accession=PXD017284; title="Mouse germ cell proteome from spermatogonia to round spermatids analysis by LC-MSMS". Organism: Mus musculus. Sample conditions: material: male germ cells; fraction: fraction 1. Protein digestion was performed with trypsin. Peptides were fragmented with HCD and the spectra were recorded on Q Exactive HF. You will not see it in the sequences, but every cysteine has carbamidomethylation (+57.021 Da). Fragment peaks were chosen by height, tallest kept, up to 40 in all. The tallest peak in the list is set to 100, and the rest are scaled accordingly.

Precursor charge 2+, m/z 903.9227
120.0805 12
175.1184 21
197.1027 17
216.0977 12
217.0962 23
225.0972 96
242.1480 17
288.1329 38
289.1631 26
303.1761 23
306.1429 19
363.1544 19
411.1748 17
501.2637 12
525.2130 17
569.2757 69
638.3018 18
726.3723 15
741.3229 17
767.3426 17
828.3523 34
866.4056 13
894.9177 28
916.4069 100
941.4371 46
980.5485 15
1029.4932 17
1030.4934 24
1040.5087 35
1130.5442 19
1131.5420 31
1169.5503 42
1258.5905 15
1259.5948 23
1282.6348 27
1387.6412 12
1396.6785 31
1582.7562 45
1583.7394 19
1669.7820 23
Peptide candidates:
1) HSWNLEVLSGDHEQR	firm, 99%
Formula: C77H115N25O26
Calculated mass: 1805.8445 Da
Bonds covered: 12 of 14
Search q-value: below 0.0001
From protein: La-related protein 7 (Larp7, Q05CL8)
Protein's organism: Mus musculus
Precursor neutral mass: 1805.831 Da
Assignments:
120.0805 12 ?
175.1184 21 y_1
197.1027 17 a_2
216.0977 12 ?
217.0962 23 ?
225.0972 96 b_2
242.1480 17 ?
288.1329 38 ?
289.1631 26 ?
303.1761 23 y_2
306.1429 19 ?
363.1544 19 ?
411.1748 17 b_3
501.2637 12 ?
525.2130 17 b_4
569.2757 69 y_4
638.3018 18 b_5
726.3723 15 ?
741.3229 17 y_6
767.3426 17 b_6
828.3523 34 y_7
866.4056 13 b_7
894.9177 28 precursor-H2O^2
916.4069 100 ?
941.4371 46 y_8
980.5485 15 ?
1029.4932 17 ?
1030.4934 24 ?
1040.5087 35 y_9
1130.5442 19 ?
1131.5420 31 ?
1169.5503 42 y_10
1258.5905 15 ?
1259.5948 23 ?
1282.6348 27 y_11
1387.6412 12 ?
1396.6785 31 y_12
1582.7562 45 y_13
1583.7394 19 ?
1669.7820 23 y_14
Probable second peptide in the scan: FSALQQTLPAENTDNR (2+), giving y_2 289.1631, b_3 306.1429, y_8 916.4069, y_9 1029.4932, y_10 1130.5442, y_11 1258.5905